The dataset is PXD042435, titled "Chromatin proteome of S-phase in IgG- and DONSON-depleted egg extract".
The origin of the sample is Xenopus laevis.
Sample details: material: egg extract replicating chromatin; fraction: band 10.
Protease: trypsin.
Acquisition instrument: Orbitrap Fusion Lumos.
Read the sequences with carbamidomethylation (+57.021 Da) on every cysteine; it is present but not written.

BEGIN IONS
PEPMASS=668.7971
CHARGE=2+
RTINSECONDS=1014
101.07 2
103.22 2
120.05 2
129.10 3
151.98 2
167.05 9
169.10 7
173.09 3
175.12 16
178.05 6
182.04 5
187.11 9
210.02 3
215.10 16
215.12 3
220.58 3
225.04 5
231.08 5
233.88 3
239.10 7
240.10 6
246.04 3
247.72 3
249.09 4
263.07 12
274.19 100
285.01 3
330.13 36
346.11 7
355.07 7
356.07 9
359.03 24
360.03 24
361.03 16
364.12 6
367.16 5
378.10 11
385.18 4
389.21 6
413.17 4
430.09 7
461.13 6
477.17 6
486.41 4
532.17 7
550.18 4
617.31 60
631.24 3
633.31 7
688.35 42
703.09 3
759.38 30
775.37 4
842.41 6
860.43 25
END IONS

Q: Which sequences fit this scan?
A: VDDM[Oxidation]TAAPMDVR [firm, 99%]

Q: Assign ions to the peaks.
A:
ion	m/z
y2	274.19
y5	617.31
y6	688.35
b3	330.13
y7	759.38
y8	860.43
b2	215.10
y1	175.12
int(DM[Oxidation])	263.07
int(DDM[Oxidation])	378.10
a2	187.11
int(AP)	169.10
int(DM[Oxidation]T-H2O)	346.11
b4	477.17
int(DM[Oxidation]T)	364.12
y3	389.21
y8-H2O	842.41
int(M[Oxidation]T-H2O)	231.08
int(M[Oxidation]T)	249.09
b4-CH4SO	413.17
int(TA)	173.09
b6-H2O	631.24

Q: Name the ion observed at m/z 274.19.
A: m/z 274.19 is identified as y2, representing the last 2 residues (VR), charge 1+.

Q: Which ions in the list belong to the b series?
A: b2, b3 and b4.

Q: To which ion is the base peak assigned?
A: The ion observed at m/z 274.19 is y2. It represents the last 2 residues (VR), charge 1+.

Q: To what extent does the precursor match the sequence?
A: Calculation gives m/z 668.7972, hence an error of -0.2 ppm.